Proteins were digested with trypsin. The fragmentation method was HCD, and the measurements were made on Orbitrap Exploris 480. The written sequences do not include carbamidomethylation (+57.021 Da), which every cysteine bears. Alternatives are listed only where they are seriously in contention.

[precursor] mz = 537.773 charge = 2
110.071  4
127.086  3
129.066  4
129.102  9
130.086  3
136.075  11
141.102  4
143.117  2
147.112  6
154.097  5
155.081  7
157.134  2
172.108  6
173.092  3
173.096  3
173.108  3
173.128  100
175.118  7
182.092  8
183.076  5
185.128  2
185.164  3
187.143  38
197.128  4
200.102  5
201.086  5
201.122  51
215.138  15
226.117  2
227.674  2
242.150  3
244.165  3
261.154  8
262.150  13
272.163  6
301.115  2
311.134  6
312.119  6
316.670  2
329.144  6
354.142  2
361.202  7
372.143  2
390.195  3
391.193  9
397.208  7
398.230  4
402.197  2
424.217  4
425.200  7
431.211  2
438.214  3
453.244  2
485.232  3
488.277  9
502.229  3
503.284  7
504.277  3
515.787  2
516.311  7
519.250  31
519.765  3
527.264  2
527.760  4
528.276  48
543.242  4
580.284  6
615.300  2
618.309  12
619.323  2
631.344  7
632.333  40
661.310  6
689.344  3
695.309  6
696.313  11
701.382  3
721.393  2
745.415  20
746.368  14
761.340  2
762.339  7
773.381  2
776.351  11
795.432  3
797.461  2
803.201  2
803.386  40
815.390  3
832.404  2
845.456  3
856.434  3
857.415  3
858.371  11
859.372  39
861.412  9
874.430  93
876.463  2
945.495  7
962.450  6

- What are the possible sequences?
  SLAGGADLENK
Est. probability: 99%

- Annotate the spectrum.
  129.102: y(1)-18, 130.086: y(1)-17, 147.112: y(1), 173.128: a(2), 201.122: b(2), 242.150: int(LAG), 244.165: a(3), 261.154: y(2), 272.163: b(3), 301.115: int(GGAD), 390.195: y(3), 402.197: y(8)(2+), 503.284: y(4), 618.309: y(5), 689.344: y(6), 746.368: y(7), 803.386: y(8), 874.430: y(9)